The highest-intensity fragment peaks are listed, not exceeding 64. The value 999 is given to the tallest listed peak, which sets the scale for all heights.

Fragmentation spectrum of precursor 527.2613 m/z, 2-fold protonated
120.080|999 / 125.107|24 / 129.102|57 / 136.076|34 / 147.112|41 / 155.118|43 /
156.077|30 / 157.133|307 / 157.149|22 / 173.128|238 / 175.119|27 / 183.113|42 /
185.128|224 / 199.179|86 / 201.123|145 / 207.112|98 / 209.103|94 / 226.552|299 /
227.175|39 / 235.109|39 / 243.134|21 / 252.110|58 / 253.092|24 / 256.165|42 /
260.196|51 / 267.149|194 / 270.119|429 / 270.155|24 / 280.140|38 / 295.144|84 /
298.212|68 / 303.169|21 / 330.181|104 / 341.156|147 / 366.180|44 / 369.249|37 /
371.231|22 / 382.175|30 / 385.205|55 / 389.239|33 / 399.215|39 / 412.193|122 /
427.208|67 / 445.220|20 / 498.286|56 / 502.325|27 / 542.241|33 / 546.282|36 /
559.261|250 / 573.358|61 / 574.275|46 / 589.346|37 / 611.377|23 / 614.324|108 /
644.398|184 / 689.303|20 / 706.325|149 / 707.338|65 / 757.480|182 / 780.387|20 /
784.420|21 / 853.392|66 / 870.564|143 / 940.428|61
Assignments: 270.119 is y2 +HN, 341.156 is y3 +A, 412.193 is y4 +A, 559.261 is y5 +F, 706.325 is y6 +F, 853.392 is y7 +F, 940.428 is y8 +S, 201.123 is b2 +LS, 252.110 is y2-H2O, 253.092 is y2-NH3, 689.303 is y6-NH3, 183.113 is b2-H2O, 330.181 is b3-H2O, 173.128 is a2, 207.112 is internal SF-CO, 209.103 is internal AH, 235.109 is internal SF, 267.149 is internal FF-CO, 280.140 is internal AAH, 295.144 is internal FF, 366.180 is internal FFA, 382.175 is internal SFF, 427.208 is internal FAAH, 120.080 is immonium F
Candidate: LSFFFAAHN
Confidence: firm, 99%
Competing matches: none
Mods: none
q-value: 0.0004
From protein: Methylmalonyl-CoA mutase (CBS1_07760, A0ABX5QT30)
Position in protein: 278-286
Species: Fervidobacterium changbaicum
Residues whose order the peaks leave open: H8-N9

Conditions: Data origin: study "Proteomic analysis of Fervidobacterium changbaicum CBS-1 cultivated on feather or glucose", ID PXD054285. Species: Fervidobacterium changbaicum. Conditions of this sample: strain: CBS-1; genome: CP026721. Enzyme: trypsin. Measured on Orbitrap Exploris 480.